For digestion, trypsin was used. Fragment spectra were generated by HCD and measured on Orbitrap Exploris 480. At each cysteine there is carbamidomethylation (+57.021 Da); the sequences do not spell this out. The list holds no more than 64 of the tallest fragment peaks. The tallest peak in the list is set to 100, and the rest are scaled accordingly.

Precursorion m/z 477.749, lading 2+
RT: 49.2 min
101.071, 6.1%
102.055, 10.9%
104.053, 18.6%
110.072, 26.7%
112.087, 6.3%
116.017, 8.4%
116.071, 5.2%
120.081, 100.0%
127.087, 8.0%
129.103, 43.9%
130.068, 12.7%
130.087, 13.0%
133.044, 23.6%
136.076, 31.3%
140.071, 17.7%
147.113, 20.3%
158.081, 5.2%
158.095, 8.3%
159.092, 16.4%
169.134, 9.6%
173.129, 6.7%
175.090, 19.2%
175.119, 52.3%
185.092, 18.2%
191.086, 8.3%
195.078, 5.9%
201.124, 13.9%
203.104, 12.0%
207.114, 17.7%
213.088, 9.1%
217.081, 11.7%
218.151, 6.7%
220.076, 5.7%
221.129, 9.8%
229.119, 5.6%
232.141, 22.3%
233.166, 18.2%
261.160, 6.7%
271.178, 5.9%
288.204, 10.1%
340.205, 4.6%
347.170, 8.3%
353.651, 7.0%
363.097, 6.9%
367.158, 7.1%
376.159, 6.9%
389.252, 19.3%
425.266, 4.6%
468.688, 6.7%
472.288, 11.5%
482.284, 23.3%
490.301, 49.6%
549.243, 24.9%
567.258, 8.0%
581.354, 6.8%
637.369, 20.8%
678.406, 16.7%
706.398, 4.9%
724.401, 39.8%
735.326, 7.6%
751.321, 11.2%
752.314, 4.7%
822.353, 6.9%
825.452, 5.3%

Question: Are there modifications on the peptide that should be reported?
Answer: No reportable modification.

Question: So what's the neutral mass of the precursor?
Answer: The value is 953.483 Da, the product of (m/z − 1.00728) and 2.

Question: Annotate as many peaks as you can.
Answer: y1 at 175.119, y2 at 288.204, y3 at 389.252, y4 at 490.301, y5 at 637.369, y6 at 724.401, y7 at 825.452, y1-NH3 at 158.095, y2-NH3 at 271.178, y4-H2O at 472.288, b2-H2O at 213.088, a1 at 102.055, a2 at 203.104, imm(R-NH3) at 112.087, imm(F) at 120.081

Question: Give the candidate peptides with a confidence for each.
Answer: ETSFTTIR
Conf.: high
Likely interfering peptide: CSDLDCPVGHLR/3 at m/z 476.88, with b3 at 363.097, y3 at 425.266, y4 at 482.284, y5 at 581.354, y6 at 678.406